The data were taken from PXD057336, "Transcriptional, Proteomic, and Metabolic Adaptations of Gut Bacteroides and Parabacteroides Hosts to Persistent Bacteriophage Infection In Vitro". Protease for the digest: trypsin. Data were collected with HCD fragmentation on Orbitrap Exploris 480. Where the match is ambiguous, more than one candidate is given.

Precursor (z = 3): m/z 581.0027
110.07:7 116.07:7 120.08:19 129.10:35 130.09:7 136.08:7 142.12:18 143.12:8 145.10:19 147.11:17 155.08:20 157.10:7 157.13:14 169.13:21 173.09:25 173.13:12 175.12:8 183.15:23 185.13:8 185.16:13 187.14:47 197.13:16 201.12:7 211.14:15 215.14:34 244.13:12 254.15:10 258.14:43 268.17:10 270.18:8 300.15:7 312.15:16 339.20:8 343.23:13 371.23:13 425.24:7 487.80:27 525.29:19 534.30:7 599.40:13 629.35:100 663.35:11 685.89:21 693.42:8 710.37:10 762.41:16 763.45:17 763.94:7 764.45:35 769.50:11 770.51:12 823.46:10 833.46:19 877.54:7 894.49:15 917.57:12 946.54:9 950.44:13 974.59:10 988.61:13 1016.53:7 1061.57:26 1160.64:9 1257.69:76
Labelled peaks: 147.11 (y1 +K); 663.35 (y5); 762.41 (y6 +V); 833.46 (y7 +A); 946.54 (y8 +L); 1061.57 (y9 +D); 1160.64 (y10 +V); 1257.69 (y11 +P); 629.35 (y11^2+); 685.89 (y12^2+ +I); 763.94 (y14^2+ +GV); 215.14 (b2 +IT); 371.23 (b4 +GV); 129.10 (y1-18); 130.09 (y1-17); 197.13 (b2-18); 254.15 (b3-18); 187.14 (a2); 343.23 (a4); 157.10 (int. GV); 157.13 (int. LA-28); 183.15 (int. IP-28); 185.13 (int. LA); 211.14 (int. IP); 258.14 (int. TGV); 270.18 (int. GVI); 300.15 (int. DLA); 312.15 (int. PVD); 425.24 (int. IPVD)
Sequence: ITGVIPVDLAVEQMKK
Est. probability: 0.99
Close rivals: -
Chemical formula: C78H137N19O23S | Precursor mass error: +0.4 ppm | Explained intensity: 58% | Bond coverage: 10 of 15 | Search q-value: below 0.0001 | Observed mass: 1739.986 Da